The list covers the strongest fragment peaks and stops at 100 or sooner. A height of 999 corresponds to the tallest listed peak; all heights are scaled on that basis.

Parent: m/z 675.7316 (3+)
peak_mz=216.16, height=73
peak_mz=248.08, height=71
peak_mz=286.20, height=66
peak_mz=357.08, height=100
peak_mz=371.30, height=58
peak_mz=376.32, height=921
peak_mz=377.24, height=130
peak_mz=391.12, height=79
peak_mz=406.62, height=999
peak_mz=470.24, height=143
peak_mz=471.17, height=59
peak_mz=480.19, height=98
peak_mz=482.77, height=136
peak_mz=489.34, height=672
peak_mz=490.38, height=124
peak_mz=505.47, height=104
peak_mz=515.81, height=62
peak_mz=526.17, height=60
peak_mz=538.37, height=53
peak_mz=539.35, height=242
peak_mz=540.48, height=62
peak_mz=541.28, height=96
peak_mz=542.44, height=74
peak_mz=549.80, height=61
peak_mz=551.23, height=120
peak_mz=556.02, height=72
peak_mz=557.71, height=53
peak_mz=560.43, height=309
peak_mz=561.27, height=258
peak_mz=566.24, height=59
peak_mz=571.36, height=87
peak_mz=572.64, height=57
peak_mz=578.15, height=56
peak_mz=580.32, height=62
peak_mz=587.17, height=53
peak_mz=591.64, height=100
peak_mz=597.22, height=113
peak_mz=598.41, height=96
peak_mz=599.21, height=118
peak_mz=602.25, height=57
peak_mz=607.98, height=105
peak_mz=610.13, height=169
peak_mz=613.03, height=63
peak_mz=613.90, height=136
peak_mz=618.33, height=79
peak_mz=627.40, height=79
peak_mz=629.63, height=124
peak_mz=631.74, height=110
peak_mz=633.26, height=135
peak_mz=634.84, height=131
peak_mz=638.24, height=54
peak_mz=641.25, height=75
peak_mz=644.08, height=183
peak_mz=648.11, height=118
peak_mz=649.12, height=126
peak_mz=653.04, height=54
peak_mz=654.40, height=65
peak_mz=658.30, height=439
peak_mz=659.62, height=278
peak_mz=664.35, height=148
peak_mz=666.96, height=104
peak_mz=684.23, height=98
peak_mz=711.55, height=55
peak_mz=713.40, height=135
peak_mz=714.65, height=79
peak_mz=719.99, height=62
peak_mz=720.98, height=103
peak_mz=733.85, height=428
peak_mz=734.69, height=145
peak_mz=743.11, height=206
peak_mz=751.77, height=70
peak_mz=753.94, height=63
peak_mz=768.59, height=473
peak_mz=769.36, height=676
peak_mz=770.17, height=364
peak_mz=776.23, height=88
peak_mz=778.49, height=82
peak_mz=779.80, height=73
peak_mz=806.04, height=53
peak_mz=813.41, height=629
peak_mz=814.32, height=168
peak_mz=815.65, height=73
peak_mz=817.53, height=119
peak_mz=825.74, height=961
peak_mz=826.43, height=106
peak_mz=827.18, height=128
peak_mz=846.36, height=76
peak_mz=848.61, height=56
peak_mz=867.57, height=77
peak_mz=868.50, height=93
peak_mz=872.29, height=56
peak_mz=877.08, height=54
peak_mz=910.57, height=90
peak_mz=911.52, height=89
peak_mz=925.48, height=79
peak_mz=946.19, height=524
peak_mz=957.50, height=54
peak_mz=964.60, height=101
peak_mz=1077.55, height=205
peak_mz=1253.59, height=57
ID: DVAAIAGGLVDAEALVALK[+229.1629]
Est. probability: 0.99
Elemental formula: C88[13C]4H158N21[15N]O28
Calculated mass: 2024.1720 Da
Error: +0.5 ppm
Intensity explained: 39%
Bonds covered: 11 of 18
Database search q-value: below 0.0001
Source protein: NADH-ubiquinone oxidoreductase 75 kDa subunit, mitochondrial (NDUFS1, P28331)
Protein positions: 337-355
Measured neutral mass: 2024.173 Da
Fragment ions: b18^2 = 825.74; y1 = 376.32; b17^2 = 769.36; y2 = 489.34; b9 = 768.59; b16^2 = 733.85; y3 = 560.43; y4 = 659.62; y13^2 = 743.11; b5 = 470.24; b11-H2O^2 = 482.77; y1 isotope = 377.24; y10^2 = 629.63; y2 isotope = 490.38; b4 = 357.08; b15^2 = 684.23; b6 = 541.28; y14^2 = 778.49; b10 = 867.57; b3 = 286.20; b5 isotope = 471.17; b14 = 1253.59

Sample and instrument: Sample origin: Homo sapiens. Chemoproteomic target identification for a tau-aggregate clearing compound: SH-SY5Y cells were treated with photoaffinity/alkyne probe compounds with or without excess competitor compound, and probe-labelled proteins were enriched and quantified by TMT multiplexing. The study aims to find the protein targets (e.g. ER thioredoxin-domain proteins) that mediate tau aggregate clearance. The proteins underwent trypsin digestion. Instrument: Orbitrap Fusion Lumos, CID. Low-resolution MS/MS; allow 0.5 m/z on fragment masses.